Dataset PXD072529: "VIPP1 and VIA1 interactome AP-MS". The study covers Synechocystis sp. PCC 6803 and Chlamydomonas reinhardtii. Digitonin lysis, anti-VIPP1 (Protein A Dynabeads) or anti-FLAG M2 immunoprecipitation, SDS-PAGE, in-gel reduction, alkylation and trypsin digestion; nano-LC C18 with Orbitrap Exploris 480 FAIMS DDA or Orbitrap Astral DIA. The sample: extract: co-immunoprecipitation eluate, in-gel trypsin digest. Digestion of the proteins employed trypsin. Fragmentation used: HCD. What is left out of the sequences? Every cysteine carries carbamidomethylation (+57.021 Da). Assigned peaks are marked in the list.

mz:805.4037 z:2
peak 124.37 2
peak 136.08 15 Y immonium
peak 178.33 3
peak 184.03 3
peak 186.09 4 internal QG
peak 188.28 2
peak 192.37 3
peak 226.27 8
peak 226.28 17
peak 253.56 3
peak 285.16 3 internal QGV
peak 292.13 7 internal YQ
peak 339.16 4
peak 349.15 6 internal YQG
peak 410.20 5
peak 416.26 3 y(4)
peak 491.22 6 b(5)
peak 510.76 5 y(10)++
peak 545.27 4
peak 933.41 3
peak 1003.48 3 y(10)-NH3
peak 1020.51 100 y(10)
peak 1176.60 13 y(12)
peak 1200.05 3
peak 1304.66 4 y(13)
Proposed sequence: AAYQGVPGAYSEVAAR
Confidence: 0.90
Runners-up: none
Mods: none | Monoisotopic mass: 1608.7896 Da | Precursor error: +2.0 ppm | Bonds covered: 5 of 15 | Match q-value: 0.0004 | Protein: Uncharacterized protein (CHLRE_06g261800v5, A0A2K3DMS7) | Observed mass: 1608.793 Da | Order not shown by the fragments: A1-Y3, P7-E12, V13-R16